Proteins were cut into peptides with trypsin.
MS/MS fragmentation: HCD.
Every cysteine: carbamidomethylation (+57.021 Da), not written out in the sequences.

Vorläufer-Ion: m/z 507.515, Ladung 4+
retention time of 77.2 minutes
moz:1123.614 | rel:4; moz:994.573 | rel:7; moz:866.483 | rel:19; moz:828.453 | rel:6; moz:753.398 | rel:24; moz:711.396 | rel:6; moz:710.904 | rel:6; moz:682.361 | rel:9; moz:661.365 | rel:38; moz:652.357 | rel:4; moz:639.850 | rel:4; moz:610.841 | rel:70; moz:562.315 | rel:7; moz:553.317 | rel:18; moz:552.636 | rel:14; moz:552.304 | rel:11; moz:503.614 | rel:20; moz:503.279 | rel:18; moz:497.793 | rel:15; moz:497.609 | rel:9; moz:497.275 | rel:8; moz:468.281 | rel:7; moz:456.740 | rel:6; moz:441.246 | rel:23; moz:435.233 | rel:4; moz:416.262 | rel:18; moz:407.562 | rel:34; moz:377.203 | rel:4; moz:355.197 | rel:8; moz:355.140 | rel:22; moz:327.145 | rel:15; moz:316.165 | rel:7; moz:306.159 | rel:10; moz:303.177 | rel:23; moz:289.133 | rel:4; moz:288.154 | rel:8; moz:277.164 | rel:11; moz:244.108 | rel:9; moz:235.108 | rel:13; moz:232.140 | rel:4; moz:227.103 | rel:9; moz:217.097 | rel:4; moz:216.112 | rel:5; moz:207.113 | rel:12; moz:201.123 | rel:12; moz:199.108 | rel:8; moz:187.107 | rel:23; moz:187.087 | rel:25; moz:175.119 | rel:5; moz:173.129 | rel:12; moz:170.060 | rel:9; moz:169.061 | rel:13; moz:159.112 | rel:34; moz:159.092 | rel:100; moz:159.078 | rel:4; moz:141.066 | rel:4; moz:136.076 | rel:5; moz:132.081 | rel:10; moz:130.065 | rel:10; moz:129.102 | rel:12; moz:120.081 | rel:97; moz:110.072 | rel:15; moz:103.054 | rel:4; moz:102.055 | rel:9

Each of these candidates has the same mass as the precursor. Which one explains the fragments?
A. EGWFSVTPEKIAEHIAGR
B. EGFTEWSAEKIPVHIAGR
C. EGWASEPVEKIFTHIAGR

Choose A, EGWFSVTPEKIAEHIAGR. b and y ions matched in the spectrum: 21 for A, 6 for B and 7 for C.

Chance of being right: 0.99
Annotation:
175.119 → y1
232.140 → y2
303.177 → y3
416.262 → y4
553.317 → y5
277.164 → y5++
682.361 → y6
753.398 → y7
377.203 → y7++
866.483 → y8
994.573 → y9
497.793 → y9++
1123.614 → y10
562.315 → y10++
610.841 → y11++
407.562 → y11+++
661.365 → y12++
441.246 → y12+++
710.904 → y13++
503.279 → y14+++
552.304 → y15+++
652.357 → y12-H2O++
169.061 → b2-H2O
355.140 → b3-H2O
102.055 → a1
159.078 → a2
159.112 → SV-CO internal
173.129 → VT-CO internal
187.107 → SV internal
199.108 → TP internal
201.123 → VT internal
207.113 → FS-CO internal
216.112 → GW-CO internal
217.097 → FS-H2O internal
227.103 → PE internal
235.108 → FS internal
244.108 → GW internal
288.154 → SVT internal
355.197 → PEK internal
468.281 → PEKI internal
110.072 → H immonium
120.081 → F immonium
159.092 → W immonium
503.614 → y14+++ M+1
552.636 → y15+++ M+1